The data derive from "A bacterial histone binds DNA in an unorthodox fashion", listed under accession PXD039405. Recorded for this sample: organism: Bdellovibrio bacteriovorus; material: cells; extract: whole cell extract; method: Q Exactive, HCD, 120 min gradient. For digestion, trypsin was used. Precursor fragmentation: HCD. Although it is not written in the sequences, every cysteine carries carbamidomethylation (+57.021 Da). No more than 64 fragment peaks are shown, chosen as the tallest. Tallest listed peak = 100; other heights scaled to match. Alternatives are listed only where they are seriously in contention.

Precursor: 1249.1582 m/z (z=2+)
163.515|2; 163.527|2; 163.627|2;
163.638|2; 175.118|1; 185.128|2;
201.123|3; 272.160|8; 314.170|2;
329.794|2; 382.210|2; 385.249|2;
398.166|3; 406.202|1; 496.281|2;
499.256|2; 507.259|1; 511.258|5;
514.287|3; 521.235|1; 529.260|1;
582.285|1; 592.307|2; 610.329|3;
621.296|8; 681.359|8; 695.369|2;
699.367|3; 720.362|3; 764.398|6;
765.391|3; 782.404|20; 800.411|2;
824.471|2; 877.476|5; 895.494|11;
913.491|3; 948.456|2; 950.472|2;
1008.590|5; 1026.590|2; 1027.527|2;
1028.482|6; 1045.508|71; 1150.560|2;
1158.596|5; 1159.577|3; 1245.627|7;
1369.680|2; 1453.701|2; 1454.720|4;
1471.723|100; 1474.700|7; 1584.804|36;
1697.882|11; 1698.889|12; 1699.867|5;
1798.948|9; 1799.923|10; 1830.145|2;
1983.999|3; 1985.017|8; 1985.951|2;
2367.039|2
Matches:
1. TVALEGGATILPESLPPMVNTSSGR, very strong
Modified residues: none | Mass error: +5.0 ppm | Species: Bdellovibrio bacteriovorus | Neutral mass: 2496.302 Da
Peak identities: y1 at 175.118 | internal-AL at 185.128 | b2 at 201.123 | b3 at 272.160 | internal-ALE at 314.170 | b4 at 385.249 | y4 at 406.202 | b5-18 at 496.281 | y5 at 507.259 | b5 at 514.287 | b7-18 at 610.329 | y6 at 621.296 | b8-18 at 681.359 | b8 at 699.367 | y7 at 720.362 | b9-18 at 782.404 | b9 at 800.411 | b10-18 at 895.494 | b10 at 913.491 | y9 at 948.456 | b11 at 1026.590 | y10-17 at 1028.482 | y10 at 1045.508 | y11 at 1158.596 | y12 at 1245.627 | y14-18 at 1453.701 | y14 at 1471.723 | y15 at 1584.804 | y16 at 1697.882 | y16 isotope at 1698.889 | y17 at 1798.948 | y20 at 1983.999